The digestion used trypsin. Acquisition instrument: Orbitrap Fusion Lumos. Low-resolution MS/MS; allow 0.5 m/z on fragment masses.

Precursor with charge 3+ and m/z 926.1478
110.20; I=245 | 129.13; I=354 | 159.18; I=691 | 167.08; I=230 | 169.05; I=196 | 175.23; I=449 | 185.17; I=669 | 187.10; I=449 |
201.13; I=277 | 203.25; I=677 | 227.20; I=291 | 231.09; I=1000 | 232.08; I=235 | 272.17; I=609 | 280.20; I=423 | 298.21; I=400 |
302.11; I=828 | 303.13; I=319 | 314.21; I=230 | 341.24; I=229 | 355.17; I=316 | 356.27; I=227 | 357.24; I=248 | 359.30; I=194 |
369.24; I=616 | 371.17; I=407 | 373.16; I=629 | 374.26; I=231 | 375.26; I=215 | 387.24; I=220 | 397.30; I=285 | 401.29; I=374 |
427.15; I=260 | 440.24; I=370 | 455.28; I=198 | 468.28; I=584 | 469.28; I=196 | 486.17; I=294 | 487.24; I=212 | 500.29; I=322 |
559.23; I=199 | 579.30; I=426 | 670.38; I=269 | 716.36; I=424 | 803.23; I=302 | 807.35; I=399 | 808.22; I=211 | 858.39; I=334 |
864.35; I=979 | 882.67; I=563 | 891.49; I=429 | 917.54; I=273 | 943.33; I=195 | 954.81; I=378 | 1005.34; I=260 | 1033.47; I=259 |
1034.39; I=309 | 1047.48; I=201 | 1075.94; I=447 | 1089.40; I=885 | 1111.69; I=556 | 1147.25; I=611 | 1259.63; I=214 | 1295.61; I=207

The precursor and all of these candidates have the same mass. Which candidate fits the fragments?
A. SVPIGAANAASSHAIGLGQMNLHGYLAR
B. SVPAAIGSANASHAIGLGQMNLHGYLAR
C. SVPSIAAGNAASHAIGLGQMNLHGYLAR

C.

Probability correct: 99%
Fragment assignments: [(175.23, "y1"), (359.30, "y3"), (579.30, "y5"), (716.36, "y6"), (1259.63, "y11"), (807.35, "y15(2+)"), (954.81, "y18(2+)"), (1047.48, "y20(2+)"), (1075.94, "y21(2+)"), (1111.69, "y22(2+)"), (1147.25, "y23(2+)"), (1295.61, "y26(2+)"), (864.35, "y26(3+)"), (187.10, "b2"), (371.17, "b4"), (917.54, "b20(2+)"), (341.24, "y3-H2O"), (169.05, "b2-H2O"), (159.18, "a2"), (110.20, "imm. H")]